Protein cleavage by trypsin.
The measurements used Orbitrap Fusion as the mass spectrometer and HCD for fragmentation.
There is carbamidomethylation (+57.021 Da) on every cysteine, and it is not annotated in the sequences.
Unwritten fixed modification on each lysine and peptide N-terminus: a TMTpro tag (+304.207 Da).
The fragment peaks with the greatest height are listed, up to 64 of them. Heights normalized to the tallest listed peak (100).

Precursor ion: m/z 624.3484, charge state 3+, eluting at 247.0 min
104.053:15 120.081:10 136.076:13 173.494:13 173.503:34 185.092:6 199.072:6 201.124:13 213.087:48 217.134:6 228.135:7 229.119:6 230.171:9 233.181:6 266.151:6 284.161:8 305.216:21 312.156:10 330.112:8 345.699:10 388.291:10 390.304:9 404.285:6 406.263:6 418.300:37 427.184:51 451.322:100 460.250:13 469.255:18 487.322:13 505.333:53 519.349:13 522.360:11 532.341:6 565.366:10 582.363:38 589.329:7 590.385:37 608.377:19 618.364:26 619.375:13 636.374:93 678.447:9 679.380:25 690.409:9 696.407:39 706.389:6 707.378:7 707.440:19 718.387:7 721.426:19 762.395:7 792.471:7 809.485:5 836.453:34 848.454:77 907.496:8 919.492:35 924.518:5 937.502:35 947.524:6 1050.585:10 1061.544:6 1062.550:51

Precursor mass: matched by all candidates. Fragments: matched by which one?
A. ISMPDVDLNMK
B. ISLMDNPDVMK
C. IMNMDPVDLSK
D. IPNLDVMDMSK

Answer: A (ISMPDVDLNMK). b and y ion matches: 11 for A, 4 for B, 2 for C and 2 for D.

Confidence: 99%
Fragment ions:
y1 451.322
y2 582.363
y3 696.407
y4 809.485
y5 924.518
b1 418.300
b2 505.333
b3 636.374
b5 848.454
b6 947.524
b7 1062.550
y3-17 679.380
y4-17 792.471
y5-17 907.496
b2-18 487.322
b3-18 618.364
a1 390.304
a3 608.377
int(PD-28) 185.092
int(DL-28) 201.124
int(PD) 213.087
int(LN) 228.135
int(DL) 229.119
int(PDV) 312.156
int(PDVD) 427.184
M immonium 104.053
intact tag 305.216